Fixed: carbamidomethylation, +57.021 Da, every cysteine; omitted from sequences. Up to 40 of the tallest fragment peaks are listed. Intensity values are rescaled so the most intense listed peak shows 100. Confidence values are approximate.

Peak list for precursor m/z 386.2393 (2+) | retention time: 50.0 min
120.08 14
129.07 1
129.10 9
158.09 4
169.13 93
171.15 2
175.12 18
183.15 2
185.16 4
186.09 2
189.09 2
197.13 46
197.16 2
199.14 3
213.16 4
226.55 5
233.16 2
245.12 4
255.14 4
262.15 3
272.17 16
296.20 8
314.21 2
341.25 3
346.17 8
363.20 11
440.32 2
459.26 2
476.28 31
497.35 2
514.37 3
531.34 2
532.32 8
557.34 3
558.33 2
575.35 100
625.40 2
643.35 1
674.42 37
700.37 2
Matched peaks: 158.09 (y1-NH3); 169.13 (a2); 171.15 (int(VV-CO)); 175.12 (y1); 185.16 (int(VI-CO)); 189.09 (int(TS)); 197.13 (b2); 199.14 (int(VV)); 213.16 (int(VI)); 245.12 (y2-NH3); 262.15 (y2); 296.20 (b3); 314.21 (int(VIT)); 346.17 (y3-NH3); 363.20 (y3); 459.26 (y4-NH3); 476.28 (y4); 557.34 (y5-H2O); 558.33 (y5-NH3); 575.35 (y5); 674.42 (y6)
Possible identities:
1. PVVITSR (confident)
Calculated mass: 770.4650 Da
Mass error: -1.3 ppm
Matched intensity: 82%
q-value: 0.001
Protein match: L-asparaginase/GlutRNAGln amidotransferase subunit D (Ferpe_1903, H9UEK9)
Protein positions: 268-274
Species: Fervidobacterium pennivorans
Neutral mass: 770.464 Da
Specificity: one end was not made by the enzyme
Order not shown by the fragments: none

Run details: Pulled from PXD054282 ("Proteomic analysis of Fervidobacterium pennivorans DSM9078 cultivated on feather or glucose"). Sample: Fervidobacterium pennivorans DSM 9078. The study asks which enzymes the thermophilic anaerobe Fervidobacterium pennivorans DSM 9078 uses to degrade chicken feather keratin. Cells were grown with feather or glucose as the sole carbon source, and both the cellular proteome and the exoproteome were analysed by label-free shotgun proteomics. Recorded for this sample: strain: DSM 9078; genome: CP003260. enzyme=trypsin. Acquisition was done on Orbitrap Exploris 480.